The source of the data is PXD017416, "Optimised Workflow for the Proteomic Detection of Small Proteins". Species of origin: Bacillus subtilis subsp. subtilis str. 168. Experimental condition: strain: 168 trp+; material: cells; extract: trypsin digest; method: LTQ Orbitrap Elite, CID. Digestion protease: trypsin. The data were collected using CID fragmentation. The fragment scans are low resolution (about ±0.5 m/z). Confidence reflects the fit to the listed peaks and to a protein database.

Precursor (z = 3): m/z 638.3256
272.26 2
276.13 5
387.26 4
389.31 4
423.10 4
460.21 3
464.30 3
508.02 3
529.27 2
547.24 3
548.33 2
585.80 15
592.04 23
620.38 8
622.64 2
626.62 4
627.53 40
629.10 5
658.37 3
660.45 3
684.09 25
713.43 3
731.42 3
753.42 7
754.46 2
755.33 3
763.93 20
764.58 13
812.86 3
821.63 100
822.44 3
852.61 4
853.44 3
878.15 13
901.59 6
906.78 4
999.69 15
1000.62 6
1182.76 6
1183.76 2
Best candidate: TGIDC(cam)LAPALGSVH(cam)GPYK
ID confidence: high
Other contenders: -
Mods: carbamidomethylation on C5 and carbamidomethylation on H14
Calculated mass: 1911.9513 Da
Error: +1.9 ppm
Intensity explained: 75%
Cleavages seen: 11 of 17
Source protein: Probable fructose-bisphosphate aldolase (fbaA, P13243)
Protein positions: 168-185
Observed mass: 1911.955 Da
Stretches of unproven order: P8-A9, G11-V13, G15-K18
Peak identities:
| m/z | ion |
|---|---|
| 464.30 | y4 |
| 658.37 | y5 |
| 901.59 | y8 |
| 508.02 | y9^2 |
| 1182.76 | y11 |
| 592.04 | y11^2 |
| 627.53 | y12^2 |
| 684.09 | y13^2 |
| 763.93 | y14^2 |
| 821.63 | y15^2 |
| 878.15 | y16^2 |
| 585.80 | y16^3 |
| 906.78 | y17^2 |
| 272.26 | b3 |
| 387.26 | b4 |
| 547.24 | b5 |
| 660.45 | b6 |
| 731.42 | b7 |
| 529.27 | b5-18 |
| 713.43 | b7-18 |
| 1183.76 | y11 M+1 |